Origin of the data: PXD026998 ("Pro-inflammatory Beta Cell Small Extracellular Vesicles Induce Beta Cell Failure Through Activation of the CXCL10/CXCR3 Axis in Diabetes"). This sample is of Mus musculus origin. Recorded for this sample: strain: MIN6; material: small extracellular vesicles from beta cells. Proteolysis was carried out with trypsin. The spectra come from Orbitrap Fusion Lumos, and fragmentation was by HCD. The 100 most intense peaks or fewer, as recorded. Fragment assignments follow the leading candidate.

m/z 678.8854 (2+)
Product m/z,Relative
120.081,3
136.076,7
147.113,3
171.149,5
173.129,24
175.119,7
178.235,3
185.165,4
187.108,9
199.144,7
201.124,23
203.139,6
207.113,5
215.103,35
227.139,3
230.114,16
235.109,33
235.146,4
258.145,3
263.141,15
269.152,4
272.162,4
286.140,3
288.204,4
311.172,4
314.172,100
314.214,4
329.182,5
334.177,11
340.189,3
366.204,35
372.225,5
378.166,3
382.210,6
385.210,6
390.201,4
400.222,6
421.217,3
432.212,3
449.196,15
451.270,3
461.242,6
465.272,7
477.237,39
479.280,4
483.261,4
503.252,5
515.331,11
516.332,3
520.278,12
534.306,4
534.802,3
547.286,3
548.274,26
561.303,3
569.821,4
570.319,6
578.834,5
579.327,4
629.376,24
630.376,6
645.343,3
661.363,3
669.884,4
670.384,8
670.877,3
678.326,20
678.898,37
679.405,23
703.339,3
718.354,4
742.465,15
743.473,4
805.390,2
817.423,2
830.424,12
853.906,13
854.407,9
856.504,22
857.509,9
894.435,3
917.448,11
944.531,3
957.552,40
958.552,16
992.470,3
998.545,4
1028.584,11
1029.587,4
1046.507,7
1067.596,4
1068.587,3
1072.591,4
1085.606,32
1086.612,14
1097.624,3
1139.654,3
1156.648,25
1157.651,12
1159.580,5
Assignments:
175.119,y1
288.204,y2
515.331,y5
629.376,y6
742.465,y7
856.504,y8
957.552,y9
479.280,y9++
1028.584,y10
1085.606,y11
1156.648,y12
578.834,y12++
201.124,b2
272.162,b3
329.182,b4
400.222,b5
1067.596,y11-H2O
534.306,y11-H2O++
569.821,y12-H2O++
570.319,y12-NH3++
311.172,b4-H2O
382.210,b5-H2O
483.261,b6-H2O
173.129,a2
372.225,a5
669.884,p-H2O++
230.114,int GAT
516.332,y5 iso1
630.376,y6 iso1
743.473,y7 iso1
857.509,y8 iso1
958.552,y9 iso1
1029.587,y10 iso1
1086.612,y11 iso1
1157.651,y12 iso1
Possible sequences:
  SLAGATNLNGGLLR (99%)
Modified residues: none
Elemental formula: C57H101N19O19
Calculated monoisotopic mass: 1355.7521 Da
Mass error: +3.0 ppm
Matched intensity: 38%
Peptide ends: one end was not made by the enzyme
Order taken from the database: S1-L2, G10-L12